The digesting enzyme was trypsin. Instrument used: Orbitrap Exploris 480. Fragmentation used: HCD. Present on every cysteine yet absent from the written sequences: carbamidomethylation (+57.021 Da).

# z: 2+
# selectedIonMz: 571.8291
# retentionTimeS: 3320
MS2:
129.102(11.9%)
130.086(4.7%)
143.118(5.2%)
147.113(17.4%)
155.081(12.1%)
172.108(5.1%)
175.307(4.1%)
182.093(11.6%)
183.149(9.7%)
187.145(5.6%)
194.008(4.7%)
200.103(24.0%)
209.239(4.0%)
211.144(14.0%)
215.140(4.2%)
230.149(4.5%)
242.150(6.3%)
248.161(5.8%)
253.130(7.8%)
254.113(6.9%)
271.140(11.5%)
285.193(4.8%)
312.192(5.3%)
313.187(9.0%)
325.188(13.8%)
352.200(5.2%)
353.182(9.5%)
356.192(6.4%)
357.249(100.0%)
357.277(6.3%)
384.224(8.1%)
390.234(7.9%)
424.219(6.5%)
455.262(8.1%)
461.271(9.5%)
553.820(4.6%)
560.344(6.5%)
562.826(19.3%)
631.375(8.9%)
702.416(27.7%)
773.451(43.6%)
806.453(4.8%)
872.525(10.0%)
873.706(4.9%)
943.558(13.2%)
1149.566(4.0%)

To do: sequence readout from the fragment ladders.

Taking the precursor at m/z 571.8291 with its charge of 2+, we get a neutral mass of 1141.644 Da.

Reading the y ions from the C-terminus, with water plus a proton (19.018) as the start:
y1 147.113: +128.095 = K
y2 248.161: +101.048 = T
y4 390.234: +142.073 = a gap consistent with A + A
y5 461.271: +71.037 = A
y6 560.344: +99.073 = V
y7 631.375: +71.031 = A
y8 702.416: +71.041 = A
y9 773.451: +71.035 = A
y10 872.525: +99.074 = V
y11 943.558: +71.033 = A
Interval from the last y ion to the full peptide (MH+): 199.09 = possibly A + Q

b series, read from the N-terminus, starting from a proton (1.007):
b2 200.103: +199.096 = possibly A + Q
b3 271.140: +71.037 = A

Combined: (199.096 Da)AVAAAVA(142.073 Da)TK. These steps give only the mass of each gap.

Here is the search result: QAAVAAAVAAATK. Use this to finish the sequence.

QA accounts for the 199.096 gap (calc. 199.096).
AA accounts for the 142.073 gap (calc. 142.074).
Total: 1141.646 Da calculated, 1141.644 Da from the precursor.

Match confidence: 0.99
Fragment matches:
mz,ion
129.102,y1-H2O
130.086,y1-NH3
147.113,y1
172.108,a2
182.093,b2-H2O
200.103,b2
230.149,y2-H2O
242.150,int AAV
248.161,y2
253.130,b3-H2O
254.113,b3-NH3
271.140,b3
313.187,int AAVA
352.200,b4-H2O
353.182,b4-NH3
390.234,y4
424.219,b5-NH3
461.271,y5
560.344,y6
562.826,precursor-H2O 2+
631.375,y7
702.416,y8
773.451,y9
806.453,b10-H2O
872.525,y10
943.558,y11